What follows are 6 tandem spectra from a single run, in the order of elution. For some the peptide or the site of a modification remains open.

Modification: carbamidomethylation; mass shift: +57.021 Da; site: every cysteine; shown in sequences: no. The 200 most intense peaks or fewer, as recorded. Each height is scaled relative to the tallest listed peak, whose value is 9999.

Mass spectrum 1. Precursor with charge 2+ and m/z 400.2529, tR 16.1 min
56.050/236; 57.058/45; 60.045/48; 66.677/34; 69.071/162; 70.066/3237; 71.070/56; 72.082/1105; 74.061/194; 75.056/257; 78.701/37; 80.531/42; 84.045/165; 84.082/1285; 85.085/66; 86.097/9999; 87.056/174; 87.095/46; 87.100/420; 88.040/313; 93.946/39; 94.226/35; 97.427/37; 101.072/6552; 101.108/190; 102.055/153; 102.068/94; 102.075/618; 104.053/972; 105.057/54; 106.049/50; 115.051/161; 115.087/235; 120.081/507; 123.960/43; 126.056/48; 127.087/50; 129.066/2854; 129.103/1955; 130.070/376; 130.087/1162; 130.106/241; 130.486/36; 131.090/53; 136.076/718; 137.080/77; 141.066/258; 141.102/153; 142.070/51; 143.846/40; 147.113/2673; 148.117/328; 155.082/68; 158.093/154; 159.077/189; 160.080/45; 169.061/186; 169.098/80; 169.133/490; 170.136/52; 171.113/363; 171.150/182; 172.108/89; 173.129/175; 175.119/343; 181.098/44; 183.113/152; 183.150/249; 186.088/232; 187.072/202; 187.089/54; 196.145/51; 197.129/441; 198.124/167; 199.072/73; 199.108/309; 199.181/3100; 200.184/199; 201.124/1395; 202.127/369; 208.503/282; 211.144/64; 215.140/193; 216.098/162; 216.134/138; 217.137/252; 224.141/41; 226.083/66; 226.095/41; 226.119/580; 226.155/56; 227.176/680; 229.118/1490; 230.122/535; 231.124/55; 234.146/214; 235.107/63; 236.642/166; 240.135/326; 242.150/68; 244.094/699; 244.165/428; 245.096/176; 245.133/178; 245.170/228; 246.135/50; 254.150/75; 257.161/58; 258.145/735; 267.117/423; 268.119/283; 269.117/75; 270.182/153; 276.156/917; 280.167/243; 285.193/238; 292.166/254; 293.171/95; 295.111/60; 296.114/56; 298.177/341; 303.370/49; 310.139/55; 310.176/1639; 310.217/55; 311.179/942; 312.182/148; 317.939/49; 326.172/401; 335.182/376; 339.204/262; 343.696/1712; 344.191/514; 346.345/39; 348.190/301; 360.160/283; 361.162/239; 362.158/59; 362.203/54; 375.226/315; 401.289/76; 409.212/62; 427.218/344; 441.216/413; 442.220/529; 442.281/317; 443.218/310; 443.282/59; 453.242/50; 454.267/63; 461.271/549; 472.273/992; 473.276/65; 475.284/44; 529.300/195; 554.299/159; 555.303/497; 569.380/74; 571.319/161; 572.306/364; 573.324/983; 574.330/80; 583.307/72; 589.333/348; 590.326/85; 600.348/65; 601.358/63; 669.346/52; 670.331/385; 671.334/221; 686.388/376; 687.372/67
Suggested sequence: LITPVEK
Est. probability: 0.35
Could also be: LLTPVEK 0.35; none of these 0.30
I/L variants: identical fragment masses.
Assignments for the first candidate: 147.113 y1, 276.156 y2, 375.226 y3, 472.273 y4, 236.642 y4++, 573.324 y5, 227.176 b2, 129.103 y1-H2O, 130.087 y1-NH3, 258.145 y2-H2O, 454.267 y4-H2O, 310.217 b3-H2O, 199.181 a2, 169.133 PV-CO internal, 171.113 TP-CO internal, 181.098 TP-H2O internal, 197.129 PV internal, 199.108 TP internal, 201.124 VE-CO internal, 215.140 IT internal, 229.118 VE internal, 280.167 TPV-H2O internal, 298.177 TPV internal, 326.172 PVE internal, 427.218 TPVE internal, 70.066 Imm-P, 72.082 Imm-V, 74.061 Imm-T, 84.045 Imm-E-H2O, 84.082 Imm-K-NH3, 86.097 Imm-L/I, 101.108 Imm-K, 102.055 Imm-E, 71.070 Imm-P isotope, 85.085 Imm-K-NH3 isotope, 87.100 Imm-L/I isotope, 130.106 y1-H2O isotope, 131.090 y1-NH3 isotope, 148.117 y1 isotope, 170.136 PV-CO internal isotope, 200.184 a2 isotope, 202.127 VE-CO internal isotope, 230.122 VE internal isotope, 231.124 VE internal 2nd isotope, 473.276 y4 isotope, 574.330 y5 isotope

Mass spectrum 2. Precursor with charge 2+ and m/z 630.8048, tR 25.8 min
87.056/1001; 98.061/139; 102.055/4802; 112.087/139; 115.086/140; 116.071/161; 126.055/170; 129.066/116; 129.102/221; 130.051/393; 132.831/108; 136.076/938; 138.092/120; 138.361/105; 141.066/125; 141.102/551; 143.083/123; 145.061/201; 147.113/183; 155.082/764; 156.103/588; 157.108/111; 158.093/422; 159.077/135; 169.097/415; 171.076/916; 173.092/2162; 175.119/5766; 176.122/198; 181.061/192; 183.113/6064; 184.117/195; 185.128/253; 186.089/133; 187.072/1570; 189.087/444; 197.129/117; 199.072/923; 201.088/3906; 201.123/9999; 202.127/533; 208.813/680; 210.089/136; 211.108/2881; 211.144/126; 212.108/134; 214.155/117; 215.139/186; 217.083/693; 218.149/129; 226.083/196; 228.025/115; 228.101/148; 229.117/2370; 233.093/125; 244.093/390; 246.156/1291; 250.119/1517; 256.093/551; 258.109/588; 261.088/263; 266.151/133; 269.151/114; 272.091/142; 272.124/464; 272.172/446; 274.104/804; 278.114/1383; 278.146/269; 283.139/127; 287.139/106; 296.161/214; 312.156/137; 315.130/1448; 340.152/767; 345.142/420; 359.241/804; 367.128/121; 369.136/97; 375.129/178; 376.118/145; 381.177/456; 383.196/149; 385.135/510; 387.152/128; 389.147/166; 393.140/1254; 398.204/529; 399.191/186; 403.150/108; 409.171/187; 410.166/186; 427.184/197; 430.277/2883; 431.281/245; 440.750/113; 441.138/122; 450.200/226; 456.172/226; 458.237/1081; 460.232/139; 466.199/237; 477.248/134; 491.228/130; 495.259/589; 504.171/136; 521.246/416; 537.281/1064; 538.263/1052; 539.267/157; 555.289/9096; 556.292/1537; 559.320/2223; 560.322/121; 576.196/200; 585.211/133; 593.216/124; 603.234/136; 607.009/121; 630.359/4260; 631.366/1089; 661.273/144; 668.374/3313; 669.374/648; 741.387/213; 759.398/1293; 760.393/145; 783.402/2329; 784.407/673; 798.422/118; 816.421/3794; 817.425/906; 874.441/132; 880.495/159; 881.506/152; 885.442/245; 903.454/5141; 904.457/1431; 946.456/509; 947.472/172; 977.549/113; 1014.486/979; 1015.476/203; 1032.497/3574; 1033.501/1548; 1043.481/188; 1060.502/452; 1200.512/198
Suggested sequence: EVESGEAEALAR
Est. probability: 0.99
Elemental formula: C51H85N15O22
Calculated monoisotopic mass: 1259.5994 Da
Organism: Felis catus
Residues whose order the peaks leave open: E1-V2, E6-A7
Assignments: 175.119 y1, 246.156 y2, 359.241 y3, 430.277 y4, 559.320 y5, 759.398 y7, 816.421 y8, 903.454 y9, 1032.497 y10, 229.117 b2, 157.108 y1-H2O, 158.093 y1-NH3, 741.387 y7-H2O, 885.442 y9-H2O, 1014.486 y10-H2O, 211.108 b2-H2O, 340.152 b3-H2O, 427.184 b4-H2O, 102.055 a1, 201.123 a2, 145.061 SG internal, 159.077 GE-CO internal, 173.092 EA-CO internal, 185.128 AL internal, 187.072 GE internal, 189.087 ES-CO internal, 199.072 ES-H2O internal, 201.088 EA internal, 217.083 ES internal, 256.093 ESG-H2O internal, 258.109 GEA internal, 272.124 AEA internal, 274.104 ESG internal, 345.142 SGEA internal, 387.152 GEAE internal, 112.087 Imm-R-NH3, 176.122 y1 isotope, 202.127 a2 isotope, 431.281 y4 isotope, 560.322 y5 isotope, 817.425 y8 isotope, 904.457 y9 isotope, 1033.501 y10 isotope

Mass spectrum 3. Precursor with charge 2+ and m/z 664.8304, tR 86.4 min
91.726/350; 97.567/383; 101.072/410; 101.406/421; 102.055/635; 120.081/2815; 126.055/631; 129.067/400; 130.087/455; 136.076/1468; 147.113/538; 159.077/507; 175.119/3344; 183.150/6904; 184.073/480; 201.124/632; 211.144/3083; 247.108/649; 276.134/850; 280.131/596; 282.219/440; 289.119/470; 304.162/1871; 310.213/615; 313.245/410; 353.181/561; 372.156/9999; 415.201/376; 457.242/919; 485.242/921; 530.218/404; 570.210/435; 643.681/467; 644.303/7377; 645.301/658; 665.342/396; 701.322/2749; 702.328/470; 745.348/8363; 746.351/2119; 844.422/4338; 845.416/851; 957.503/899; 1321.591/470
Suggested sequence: [-17.0265]-QYPLVTPNEER
Est. probability: 0.95
Elemental formula: C59H89N15O20
Calculated monoisotopic mass: 1327.6408 Da
Organism: Felis catus
Residues whose order the peaks leave open: Q1-P3, P7-E9
Assignments: 175.119 y1, 304.162 y2, 644.303 y5, 745.348 y6, 844.422 y7, 957.503 y8, 372.156 b3, 485.242 b4, 530.218 y4-NH3, 247.108 a2, 183.150 PL-CO internal, 201.124 VT internal, 211.144 PL internal, 310.213 PLV internal, 101.072 Imm-Q, 102.055 Imm-E, 136.076 Imm-Y, 645.301 y5 isotope, 746.351 y6 isotope

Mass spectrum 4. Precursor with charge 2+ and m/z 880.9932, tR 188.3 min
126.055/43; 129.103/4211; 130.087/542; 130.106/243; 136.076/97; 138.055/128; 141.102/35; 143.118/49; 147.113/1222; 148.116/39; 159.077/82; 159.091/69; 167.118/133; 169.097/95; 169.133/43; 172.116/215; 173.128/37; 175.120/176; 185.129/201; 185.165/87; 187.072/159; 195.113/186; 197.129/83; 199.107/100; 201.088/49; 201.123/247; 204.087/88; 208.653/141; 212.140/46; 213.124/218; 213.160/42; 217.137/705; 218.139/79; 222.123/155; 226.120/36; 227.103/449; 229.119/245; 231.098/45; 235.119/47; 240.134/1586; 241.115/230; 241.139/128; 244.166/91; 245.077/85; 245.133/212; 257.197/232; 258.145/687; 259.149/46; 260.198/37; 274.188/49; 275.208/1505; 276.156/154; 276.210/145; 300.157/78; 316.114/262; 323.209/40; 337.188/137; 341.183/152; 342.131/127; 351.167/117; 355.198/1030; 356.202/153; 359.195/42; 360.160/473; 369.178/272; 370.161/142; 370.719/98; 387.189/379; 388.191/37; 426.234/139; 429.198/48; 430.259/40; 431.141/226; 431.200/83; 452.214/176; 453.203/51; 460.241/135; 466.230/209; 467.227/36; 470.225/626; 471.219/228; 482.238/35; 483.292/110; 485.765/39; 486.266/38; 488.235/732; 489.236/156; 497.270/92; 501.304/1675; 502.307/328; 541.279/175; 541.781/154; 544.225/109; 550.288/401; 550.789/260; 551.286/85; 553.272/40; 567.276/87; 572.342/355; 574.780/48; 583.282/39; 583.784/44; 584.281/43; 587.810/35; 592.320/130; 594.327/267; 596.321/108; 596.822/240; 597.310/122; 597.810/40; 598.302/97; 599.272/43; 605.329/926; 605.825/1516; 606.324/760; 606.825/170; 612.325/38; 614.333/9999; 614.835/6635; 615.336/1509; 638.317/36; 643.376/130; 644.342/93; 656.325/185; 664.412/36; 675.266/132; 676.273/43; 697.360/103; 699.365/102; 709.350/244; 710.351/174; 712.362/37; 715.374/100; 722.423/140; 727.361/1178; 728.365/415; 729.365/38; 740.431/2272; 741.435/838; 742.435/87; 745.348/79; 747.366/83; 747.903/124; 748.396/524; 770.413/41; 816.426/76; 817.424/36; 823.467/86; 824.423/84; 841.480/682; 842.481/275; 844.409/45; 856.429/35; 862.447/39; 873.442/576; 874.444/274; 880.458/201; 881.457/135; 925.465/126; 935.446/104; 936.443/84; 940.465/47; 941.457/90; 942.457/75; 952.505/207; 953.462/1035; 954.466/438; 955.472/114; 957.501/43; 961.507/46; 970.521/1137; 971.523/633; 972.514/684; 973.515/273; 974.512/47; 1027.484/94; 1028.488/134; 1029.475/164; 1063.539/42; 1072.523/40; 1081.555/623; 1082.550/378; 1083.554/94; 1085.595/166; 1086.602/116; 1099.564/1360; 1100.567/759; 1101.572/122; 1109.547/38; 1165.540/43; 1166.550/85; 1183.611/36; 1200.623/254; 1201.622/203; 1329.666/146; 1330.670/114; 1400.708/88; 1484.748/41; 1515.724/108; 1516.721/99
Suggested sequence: unknown

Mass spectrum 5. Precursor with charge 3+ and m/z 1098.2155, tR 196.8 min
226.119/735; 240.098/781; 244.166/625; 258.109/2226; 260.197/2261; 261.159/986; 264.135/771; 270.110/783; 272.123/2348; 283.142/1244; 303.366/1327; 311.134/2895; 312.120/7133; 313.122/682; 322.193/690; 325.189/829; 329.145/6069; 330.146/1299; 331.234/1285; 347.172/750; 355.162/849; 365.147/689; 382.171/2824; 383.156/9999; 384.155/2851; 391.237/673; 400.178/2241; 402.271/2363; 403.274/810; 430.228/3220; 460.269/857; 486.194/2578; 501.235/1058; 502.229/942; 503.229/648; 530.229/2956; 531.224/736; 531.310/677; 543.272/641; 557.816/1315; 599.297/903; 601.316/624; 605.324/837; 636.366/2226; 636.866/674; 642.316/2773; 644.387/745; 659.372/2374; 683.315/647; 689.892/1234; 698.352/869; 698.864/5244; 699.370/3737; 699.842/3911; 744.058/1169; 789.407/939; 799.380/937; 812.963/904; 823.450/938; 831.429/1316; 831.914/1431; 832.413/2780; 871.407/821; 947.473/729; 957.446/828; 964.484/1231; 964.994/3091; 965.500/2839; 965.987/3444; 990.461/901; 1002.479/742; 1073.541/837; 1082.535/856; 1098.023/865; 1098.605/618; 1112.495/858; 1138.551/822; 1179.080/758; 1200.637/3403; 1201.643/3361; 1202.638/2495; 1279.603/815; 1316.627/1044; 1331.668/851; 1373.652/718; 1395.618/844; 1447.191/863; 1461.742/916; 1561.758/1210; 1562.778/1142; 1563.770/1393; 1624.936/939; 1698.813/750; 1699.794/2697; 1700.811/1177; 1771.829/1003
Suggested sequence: no reliable match

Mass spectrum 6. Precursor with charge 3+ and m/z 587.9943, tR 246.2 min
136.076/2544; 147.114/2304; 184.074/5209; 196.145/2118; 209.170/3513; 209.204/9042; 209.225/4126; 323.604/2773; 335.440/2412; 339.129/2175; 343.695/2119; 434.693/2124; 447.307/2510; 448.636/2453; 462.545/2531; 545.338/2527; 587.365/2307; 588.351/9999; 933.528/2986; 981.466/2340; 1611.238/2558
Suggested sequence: not identified

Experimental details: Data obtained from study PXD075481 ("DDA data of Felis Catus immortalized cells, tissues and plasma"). Sample from Felis catus. Conditions of this sample: material: brain tissue; health: healthy. Peptides were produced with trypsin as the protease. Data were collected with HCD fragmentation on Q Exactive HF.